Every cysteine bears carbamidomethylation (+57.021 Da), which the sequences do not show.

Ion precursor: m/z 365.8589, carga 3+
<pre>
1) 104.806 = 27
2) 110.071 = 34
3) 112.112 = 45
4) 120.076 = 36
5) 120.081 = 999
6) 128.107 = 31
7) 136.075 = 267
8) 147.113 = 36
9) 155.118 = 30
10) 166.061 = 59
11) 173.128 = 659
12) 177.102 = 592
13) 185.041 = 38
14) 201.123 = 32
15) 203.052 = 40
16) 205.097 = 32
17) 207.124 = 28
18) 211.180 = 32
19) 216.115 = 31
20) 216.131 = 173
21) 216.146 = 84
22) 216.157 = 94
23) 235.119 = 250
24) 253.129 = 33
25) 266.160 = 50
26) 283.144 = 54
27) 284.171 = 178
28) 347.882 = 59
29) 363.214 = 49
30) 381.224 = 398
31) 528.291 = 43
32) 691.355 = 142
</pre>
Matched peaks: 110.071 imm(H); 120.081 imm(F); 136.075 imm(Y); 147.113 y1; 173.128 SI-CO internal; 177.102 a2; 201.123 SI internal; 205.097 b2; 207.124 PH-CO internal; 235.119 PH internal; 266.160 y2-H2O; 284.171 y2; 363.214 y3-H2O; 381.224 y3; 528.291 y4; 691.355 y5
Proposed peptides:
- GFSIYFPHK 0.99
Calculated mass: 1094.5549 Da | Intensity explained: 81% | Bonds covered: 6 of 8 | Precursor neutral mass: 1094.555 Da

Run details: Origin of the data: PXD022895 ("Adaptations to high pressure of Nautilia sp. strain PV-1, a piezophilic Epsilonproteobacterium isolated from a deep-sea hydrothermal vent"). Sample species: Nautilia sp. PV-1. Recorded for this sample: strain: PV-1; material: cells; genome: NZ_CP026530. Digest: trypsin. The measurements were made on Q Exactive HF.